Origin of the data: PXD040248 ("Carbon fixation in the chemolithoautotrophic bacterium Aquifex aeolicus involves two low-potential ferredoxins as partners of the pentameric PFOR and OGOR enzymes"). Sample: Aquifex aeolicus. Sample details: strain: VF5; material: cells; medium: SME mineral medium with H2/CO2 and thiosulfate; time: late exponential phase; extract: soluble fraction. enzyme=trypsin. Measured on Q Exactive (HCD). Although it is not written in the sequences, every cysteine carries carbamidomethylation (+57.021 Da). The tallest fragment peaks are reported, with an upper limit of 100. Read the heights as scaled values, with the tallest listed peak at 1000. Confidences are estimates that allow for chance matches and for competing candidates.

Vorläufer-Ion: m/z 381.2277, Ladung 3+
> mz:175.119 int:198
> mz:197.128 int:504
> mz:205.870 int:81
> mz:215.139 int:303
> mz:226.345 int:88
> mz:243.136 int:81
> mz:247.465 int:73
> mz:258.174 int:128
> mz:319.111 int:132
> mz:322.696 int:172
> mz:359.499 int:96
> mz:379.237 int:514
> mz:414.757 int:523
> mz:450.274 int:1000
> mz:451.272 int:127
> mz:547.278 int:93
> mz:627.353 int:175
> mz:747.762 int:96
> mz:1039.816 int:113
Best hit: EIAALEALRR (high, 99%)
Chemical formula: C49H88N16O15
Calculated monoisotopic mass: 1140.6615 Da
Error: -0.2 ppm
Taxon: Aquifex aeolicus
Neutral mass: 1140.661 Da
Stretches of unproven order: E1-I2, A7-R9
Assignments:
y1 175.12
a2 215.14
b2 243.14
y4 2+ 258.17
y5 2+ 322.70
y6 2+ 379.24
y7 2+ 414.76
y8 2+ 450.27
y5-NH3 627.35